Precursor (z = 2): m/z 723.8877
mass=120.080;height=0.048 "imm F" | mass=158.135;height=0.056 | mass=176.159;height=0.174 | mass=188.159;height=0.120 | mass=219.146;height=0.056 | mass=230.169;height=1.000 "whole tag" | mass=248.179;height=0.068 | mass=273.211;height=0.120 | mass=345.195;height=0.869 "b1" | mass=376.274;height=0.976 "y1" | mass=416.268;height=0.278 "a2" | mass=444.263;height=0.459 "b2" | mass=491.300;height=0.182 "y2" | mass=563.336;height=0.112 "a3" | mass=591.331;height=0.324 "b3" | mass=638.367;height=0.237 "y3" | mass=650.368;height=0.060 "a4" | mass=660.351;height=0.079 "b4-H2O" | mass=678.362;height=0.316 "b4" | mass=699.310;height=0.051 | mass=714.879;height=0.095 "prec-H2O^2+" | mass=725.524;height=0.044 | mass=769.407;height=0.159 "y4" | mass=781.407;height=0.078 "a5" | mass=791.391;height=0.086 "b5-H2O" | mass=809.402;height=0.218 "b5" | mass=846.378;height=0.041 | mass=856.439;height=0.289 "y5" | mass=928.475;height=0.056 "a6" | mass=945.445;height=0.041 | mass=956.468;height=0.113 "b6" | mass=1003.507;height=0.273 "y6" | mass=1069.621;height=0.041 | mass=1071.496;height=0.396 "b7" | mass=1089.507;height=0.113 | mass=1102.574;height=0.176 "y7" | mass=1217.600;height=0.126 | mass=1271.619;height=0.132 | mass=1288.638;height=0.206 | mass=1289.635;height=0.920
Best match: (+229.16)-DVFSMFDK(+229.16)
Match confidence: 0.99
Not ruled out: none
PTMs: a TMT 6/10/11-plex tag on the N-terminus and a TMT 6/10/11-plex tag on K8
Elemental formula: C61[13C]8H105N11[15N]2O18S
Error: -1.5 ppm
Backbone bonds with an ion: 7 of 7
Observed mass: 1445.761 Da

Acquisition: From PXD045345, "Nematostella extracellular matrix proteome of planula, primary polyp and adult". Species: Nematostella vectensis. The peptides come from proteins digested with trypsin. Spectrometer: Q Exactive.